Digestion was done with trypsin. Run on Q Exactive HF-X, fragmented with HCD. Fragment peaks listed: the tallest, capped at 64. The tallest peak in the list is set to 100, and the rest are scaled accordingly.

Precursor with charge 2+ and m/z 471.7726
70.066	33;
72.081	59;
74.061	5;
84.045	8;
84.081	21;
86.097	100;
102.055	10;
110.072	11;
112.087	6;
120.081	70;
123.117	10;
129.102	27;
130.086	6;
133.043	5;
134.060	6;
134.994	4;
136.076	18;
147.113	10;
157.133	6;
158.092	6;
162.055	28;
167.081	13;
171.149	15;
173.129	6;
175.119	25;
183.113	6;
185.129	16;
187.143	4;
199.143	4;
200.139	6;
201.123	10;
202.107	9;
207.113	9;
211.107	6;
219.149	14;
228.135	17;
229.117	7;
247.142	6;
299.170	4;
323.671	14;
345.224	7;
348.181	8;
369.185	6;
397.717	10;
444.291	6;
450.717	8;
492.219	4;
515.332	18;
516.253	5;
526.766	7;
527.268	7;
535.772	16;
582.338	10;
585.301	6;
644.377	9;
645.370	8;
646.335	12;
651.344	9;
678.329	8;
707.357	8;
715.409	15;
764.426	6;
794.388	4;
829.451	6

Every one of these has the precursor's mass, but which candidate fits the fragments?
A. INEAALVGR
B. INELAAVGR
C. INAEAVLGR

C fits best. Matches among the b and y ions: 6 for A, 4 for B and 9 for C.

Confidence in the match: 0.99
Fragment matches: Imm-V 72.081, Imm-E-H2O 84.045, Imm-L/I 86.097, Imm-E 102.055, Imm-R-NH3 112.087, y1-NH3 158.092, y1 175.119, a2 200.139, b2-NH3 211.107, b2 228.135, b3 299.170, y3 345.224, y4 444.291, y5 515.332, y6 644.377, y7 715.409, y8 829.451